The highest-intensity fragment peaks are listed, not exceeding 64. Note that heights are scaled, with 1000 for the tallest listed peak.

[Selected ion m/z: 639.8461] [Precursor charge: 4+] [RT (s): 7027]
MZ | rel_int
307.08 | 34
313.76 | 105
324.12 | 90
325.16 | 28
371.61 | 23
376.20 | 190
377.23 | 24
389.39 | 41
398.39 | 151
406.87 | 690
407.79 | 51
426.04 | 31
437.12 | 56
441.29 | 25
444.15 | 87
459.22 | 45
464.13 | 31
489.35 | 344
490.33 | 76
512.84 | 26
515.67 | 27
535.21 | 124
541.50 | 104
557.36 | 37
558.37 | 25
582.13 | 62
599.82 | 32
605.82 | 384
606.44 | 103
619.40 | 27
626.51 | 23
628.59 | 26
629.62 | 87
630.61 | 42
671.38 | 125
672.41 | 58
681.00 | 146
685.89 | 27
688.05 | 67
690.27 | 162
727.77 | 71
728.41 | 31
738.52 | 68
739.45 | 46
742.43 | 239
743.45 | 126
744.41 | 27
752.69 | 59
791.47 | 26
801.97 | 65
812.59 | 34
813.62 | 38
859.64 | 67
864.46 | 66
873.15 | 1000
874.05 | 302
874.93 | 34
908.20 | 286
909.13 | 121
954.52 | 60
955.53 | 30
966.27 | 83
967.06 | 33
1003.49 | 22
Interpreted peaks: y1 +K(tmt) 376.20; y2 +L 489.35; y3 +H 626.51; y3++ 313.76; y4 +W 812.59; y4++ 406.87; y7++ +GPD 541.50; y9++ +VH(cam) 688.05; y11++ +VE 801.97; y11+++ 535.21; y13++ +PD 908.20; y13+++ 605.82; y14+++ +A 629.62; b2 +(tmt)-VD 444.15; b3 +I 557.36; b4 +N 671.38; b5 +A 742.43; b7 +PD 954.52; b11++ 738.52; b14++ +GPD 873.15; b15++ +W 966.27; b16+++ +H 690.27; y1 isotope 377.23; y2 isotope 490.33; b4 isotope 672.41; b5 isotope 743.45; b7 isotope 955.53
First choice: (tmt)-VDINAPDVEVH(cam)GPDWHLK(tmt)
Confidence in the match: 70%
Other contenders: something else (confidence 30%)

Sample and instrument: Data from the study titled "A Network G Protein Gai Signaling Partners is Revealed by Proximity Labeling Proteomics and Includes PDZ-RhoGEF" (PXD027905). The sample analysed here came from Homo sapiens. Peptides were generated by digestion with trypsin. MS instrument: Orbitrap Fusion | fragmentation: CID. Expect fragment mass errors of up to 0.5 m/z.